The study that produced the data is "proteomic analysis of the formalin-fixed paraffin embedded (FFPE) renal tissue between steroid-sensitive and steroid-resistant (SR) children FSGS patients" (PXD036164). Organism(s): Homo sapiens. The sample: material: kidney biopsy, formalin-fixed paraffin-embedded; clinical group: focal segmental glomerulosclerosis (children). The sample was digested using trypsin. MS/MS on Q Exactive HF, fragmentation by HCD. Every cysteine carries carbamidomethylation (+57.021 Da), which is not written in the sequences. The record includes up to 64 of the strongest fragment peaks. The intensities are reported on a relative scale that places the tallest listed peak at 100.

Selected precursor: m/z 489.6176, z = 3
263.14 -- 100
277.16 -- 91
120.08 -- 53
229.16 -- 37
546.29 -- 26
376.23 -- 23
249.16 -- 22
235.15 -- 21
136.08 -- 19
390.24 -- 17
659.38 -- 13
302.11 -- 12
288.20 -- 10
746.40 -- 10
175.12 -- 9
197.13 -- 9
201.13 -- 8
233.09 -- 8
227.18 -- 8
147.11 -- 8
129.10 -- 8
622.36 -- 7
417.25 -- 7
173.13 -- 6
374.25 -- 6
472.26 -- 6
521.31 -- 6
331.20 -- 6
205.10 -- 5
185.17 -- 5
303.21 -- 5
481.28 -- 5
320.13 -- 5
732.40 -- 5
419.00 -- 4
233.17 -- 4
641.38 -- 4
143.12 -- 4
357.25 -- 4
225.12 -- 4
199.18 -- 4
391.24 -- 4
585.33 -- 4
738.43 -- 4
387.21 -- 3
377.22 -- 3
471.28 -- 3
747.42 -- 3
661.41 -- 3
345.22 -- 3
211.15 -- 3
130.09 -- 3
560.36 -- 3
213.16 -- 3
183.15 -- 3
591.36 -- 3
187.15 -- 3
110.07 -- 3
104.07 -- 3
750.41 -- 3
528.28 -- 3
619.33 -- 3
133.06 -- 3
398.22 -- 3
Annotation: y1 +K = 147.11 | y2 +K[Formyl] = 303.21 | y3 +A = 374.25 | y4 +F = 521.31 | y5 +T = 622.36 | b5 = 585.33 | b6 +F = 732.40 | y1-18 = 129.10 | y1-17 = 130.09 | b2-17 = 211.15 | imm F = 120.08
Best match: KVEDLFLTFAK[Formyl]K (very weak)
Neutral mass: 1465.831 Da